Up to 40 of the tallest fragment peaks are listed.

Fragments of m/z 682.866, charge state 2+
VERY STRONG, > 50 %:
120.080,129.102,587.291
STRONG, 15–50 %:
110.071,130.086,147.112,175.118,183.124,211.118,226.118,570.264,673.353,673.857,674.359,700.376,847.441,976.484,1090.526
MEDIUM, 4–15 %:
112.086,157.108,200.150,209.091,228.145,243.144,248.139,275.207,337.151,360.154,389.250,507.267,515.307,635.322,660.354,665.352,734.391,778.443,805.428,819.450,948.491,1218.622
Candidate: RAPFDLFENKK
Match probability: 99%
PTMs: none
Molecular formula: C63H97N17O17
Cleavages seen: 7 of 10
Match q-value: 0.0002
Observed mass: 1363.717 Da
Order not shown by the fragments: R1-A2, P3-D5
Marked peaks: 129.102 y1-H2O; 587.291 b5; 120.080 imm. F; 976.484 b8; 147.112 y1; 674.359 precursor-NH3++; 700.376 b6; 570.264 b5-NH3; 847.441 b7; 130.086 y1-NH3; 673.857 precursor-H2O++; 1090.526 b9; 211.118 b2-NH3; 360.154 internal PFD; 819.450 a7; 948.491 a8; 1218.622 b10; 275.207 y2; 112.086 imm. R-NH3; 228.145 b2; 243.144 internal NK; 200.150 a2; 389.250 y3; 778.443 y6

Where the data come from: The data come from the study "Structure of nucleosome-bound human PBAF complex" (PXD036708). The sample was sourced from Homo sapiens. Experimental condition: strain: Expi293F; material: purified recombinant PBAF complex bound to acetylated nucleosome; treatment: DSS cross-linking with ADP-BeF3. Cleaved with trypsin. For these measurements the instrument was Q Exactive and fragmentation was done by HCD.